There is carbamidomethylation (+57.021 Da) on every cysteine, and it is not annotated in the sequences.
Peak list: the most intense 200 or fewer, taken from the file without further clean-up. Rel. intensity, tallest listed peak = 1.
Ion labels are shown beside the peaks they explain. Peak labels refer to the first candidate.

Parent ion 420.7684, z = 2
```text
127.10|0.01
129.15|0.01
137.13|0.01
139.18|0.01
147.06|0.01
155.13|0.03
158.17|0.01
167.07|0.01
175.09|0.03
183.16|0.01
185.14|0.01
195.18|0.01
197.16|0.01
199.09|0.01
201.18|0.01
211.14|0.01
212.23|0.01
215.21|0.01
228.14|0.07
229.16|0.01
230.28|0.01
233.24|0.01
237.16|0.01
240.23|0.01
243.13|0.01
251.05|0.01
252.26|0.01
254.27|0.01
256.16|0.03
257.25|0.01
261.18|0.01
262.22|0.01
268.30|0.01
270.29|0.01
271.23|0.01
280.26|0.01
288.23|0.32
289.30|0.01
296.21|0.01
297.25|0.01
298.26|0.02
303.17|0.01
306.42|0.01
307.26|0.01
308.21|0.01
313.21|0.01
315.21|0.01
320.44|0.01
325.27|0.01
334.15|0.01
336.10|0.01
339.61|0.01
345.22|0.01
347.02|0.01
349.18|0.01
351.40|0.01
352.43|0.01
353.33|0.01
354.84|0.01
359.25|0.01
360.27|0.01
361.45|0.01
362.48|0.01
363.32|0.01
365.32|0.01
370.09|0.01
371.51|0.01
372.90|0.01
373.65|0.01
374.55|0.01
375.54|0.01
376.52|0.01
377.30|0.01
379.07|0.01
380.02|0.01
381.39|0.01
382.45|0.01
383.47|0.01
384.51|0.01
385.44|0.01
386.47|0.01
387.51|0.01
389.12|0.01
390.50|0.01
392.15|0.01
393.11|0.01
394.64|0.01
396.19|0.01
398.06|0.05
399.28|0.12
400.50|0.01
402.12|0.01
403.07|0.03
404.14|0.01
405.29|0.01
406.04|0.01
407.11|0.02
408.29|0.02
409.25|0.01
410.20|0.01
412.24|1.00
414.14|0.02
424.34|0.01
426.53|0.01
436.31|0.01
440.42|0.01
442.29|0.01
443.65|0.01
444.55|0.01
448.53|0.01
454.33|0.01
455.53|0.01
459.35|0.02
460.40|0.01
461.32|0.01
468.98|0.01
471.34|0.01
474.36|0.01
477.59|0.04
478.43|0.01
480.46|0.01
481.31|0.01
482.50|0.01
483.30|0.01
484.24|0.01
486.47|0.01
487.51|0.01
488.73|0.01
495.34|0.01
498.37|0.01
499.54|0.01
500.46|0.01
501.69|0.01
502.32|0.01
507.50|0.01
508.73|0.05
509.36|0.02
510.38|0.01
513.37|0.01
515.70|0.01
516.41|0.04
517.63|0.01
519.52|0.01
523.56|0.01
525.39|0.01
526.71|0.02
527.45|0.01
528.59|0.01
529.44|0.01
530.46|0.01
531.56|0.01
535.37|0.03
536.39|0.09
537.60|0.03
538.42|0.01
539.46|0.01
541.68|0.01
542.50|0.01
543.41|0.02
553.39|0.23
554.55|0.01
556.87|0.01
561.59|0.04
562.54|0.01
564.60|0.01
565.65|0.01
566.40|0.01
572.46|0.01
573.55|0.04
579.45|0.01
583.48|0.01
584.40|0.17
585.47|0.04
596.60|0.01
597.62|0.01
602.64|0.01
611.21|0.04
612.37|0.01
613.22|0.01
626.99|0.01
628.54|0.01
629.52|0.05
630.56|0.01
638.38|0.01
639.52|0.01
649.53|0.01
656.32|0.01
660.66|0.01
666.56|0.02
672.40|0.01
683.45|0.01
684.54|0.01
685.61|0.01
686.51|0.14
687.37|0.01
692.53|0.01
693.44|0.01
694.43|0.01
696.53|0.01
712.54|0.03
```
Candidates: not identified

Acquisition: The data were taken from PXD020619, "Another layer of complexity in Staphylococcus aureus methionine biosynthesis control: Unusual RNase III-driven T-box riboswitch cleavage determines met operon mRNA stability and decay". Source organism: Staphylococcus aureus subsp. aureus str. Newman. Peptides were produced with trypsin as the protease. Peptide fragmentation: CID. Fragment m/z values are accurate only to about 0.5.